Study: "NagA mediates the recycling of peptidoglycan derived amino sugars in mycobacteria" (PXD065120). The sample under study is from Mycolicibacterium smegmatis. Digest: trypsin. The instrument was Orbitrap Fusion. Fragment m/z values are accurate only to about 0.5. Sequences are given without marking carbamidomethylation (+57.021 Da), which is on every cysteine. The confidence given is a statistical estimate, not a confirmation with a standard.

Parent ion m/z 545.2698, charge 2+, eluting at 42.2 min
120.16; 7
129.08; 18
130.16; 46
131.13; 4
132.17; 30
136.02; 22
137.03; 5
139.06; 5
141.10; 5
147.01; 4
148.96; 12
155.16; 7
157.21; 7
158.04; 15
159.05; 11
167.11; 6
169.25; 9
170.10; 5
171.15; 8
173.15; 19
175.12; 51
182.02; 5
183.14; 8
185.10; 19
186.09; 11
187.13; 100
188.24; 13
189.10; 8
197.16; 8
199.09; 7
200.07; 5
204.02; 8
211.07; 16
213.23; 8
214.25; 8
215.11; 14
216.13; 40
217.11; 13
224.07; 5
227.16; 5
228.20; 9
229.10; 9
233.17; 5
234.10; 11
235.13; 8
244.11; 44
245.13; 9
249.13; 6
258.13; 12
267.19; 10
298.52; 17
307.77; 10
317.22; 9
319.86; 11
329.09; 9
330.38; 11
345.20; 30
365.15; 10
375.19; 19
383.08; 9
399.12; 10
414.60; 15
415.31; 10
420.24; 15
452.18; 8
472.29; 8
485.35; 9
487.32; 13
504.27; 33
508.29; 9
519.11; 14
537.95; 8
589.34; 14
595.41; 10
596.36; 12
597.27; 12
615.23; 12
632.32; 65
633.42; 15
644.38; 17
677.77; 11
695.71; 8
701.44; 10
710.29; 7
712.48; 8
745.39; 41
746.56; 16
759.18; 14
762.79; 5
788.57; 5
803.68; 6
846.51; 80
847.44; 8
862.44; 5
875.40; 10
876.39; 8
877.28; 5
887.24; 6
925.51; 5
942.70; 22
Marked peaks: y1+ (175.12) | y3+ (375.19) | y4+ (504.27) | y5+ (632.32) | y6+ (745.39) | y7+ (846.51) | b2+ (244.11) | b3+ (345.20) | y1-H2O+ (157.21) | a2+ (216.13) | a3+ (317.22) | y5+ isotope (633.42) | y6+ isotope (746.56) | y7+ isotope (847.44)
Proposed peptide: GWTLQEAER (99%)
Modifications: none
Molecular formula: C47H72N14O16
Intensity explained: 32%
Backbone bonds with an ion: 6 of 8
From protein: Methionine synthase (metH, A0QZX6)
Protein positions: 1226-1234
Protein's organism: Mycolicibacterium smegmatis
Measured neutral mass: 1088.525 Da
Order not fixed by the main ion series: G1-W2, A7-E8